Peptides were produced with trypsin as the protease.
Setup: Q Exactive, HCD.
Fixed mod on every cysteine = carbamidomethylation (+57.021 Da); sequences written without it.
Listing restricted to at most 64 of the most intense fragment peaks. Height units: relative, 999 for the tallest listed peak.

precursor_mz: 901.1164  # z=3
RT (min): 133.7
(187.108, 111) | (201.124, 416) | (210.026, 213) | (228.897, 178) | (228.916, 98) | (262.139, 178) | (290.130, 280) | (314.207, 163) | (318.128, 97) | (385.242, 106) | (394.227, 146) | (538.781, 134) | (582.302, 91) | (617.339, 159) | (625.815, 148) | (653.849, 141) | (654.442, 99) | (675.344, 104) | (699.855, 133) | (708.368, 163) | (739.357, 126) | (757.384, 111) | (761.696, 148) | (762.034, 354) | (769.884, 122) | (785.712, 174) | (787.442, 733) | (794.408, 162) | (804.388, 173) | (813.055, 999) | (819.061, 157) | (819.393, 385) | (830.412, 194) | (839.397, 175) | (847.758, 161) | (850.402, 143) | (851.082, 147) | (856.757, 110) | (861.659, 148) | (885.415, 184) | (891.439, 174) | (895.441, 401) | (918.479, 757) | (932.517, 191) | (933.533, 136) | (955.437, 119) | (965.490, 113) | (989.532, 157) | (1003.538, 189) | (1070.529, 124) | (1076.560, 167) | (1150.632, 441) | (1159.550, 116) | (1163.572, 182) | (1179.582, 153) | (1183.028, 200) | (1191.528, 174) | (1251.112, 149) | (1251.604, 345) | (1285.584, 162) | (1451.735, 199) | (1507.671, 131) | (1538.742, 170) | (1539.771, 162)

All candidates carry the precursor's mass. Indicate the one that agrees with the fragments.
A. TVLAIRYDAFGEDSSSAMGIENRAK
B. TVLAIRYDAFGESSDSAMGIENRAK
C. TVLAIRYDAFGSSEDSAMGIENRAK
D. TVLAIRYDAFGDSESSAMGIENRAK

A - TVLAIRYDAFGEDSSSAMGIENRAK.

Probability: 99%
Peak identities: y5 617.339 | y7 +GI 787.442 | y7++ 394.227 | y8 +M 918.479 | y9 +A 989.532 | y10 +S 1076.560 | y10++ 538.781 | y11 +S 1163.572 | y11++ 582.302 | y12++ +S 625.815 | y17++ 885.415 | y23++ 1251.112 | b2 +TV 201.124 | b3 +L 314.207 | b4 +A 385.242 | b6 +IR 654.442 | b8 +YD 932.517 | b9 +A 1003.538 | b10 +F 1150.632 | b13 +GED 1451.735 | b14 +S 1538.742 | b14++ 769.884 | b15-H2O++ 804.388 | prec-NH3+++ 895.441 | y23++ iso1 1251.604